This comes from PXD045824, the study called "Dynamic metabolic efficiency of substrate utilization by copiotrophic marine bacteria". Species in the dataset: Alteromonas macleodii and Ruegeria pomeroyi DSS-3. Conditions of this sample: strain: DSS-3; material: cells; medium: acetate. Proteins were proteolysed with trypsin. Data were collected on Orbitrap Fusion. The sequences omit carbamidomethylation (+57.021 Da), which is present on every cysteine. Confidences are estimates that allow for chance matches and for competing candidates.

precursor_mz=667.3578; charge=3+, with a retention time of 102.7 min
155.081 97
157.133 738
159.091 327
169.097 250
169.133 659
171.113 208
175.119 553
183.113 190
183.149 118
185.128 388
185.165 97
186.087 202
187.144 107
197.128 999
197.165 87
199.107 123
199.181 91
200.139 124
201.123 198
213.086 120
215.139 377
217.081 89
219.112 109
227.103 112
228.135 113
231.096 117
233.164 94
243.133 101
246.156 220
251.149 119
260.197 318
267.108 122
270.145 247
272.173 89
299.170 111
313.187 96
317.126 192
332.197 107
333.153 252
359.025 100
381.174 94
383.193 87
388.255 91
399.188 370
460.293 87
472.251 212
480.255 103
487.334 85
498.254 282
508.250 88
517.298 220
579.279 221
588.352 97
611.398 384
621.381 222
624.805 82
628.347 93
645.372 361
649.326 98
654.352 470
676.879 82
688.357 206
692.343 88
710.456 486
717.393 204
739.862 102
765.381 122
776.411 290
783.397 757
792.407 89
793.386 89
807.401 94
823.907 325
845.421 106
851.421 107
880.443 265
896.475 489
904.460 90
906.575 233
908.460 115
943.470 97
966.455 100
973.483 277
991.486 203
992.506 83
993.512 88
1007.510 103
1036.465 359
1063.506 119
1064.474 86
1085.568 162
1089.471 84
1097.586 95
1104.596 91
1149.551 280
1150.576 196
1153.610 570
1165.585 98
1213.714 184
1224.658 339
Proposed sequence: KALFANMAGSLIEHEQIK [secure, 99%]
Elemental formula: C89H146N24O26S; Precursor mass error: -2.3 ppm; Intensity explained: 29%; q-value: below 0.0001; Protein: Large ribosomal subunit protein bL17 (rplQ, Q5LW31); Residues: 18-35
Identified fragments: 783.397 is y6, 1153.610 is y10, 896.475 is y7, 654.352 is y5, 645.372 is b6, 1224.658 is y11, 260.197 is y2, 776.411 is b7, 973.483 is b10-H2O, 333.153 is int FAN, 517.298 is y4, 991.486 is b10, 317.126 is int ANM, 183.113 is b2-NH3, 200.139 is b2, 765.381 is y6-H2O, 332.197 is int ALF, 628.347 is b6-NH3, 1104.596 is b11, 388.255 is y3, 904.460 is b9, 508.250 is int HEQI, 383.193 is y6-H2O^2, 460.293 is b4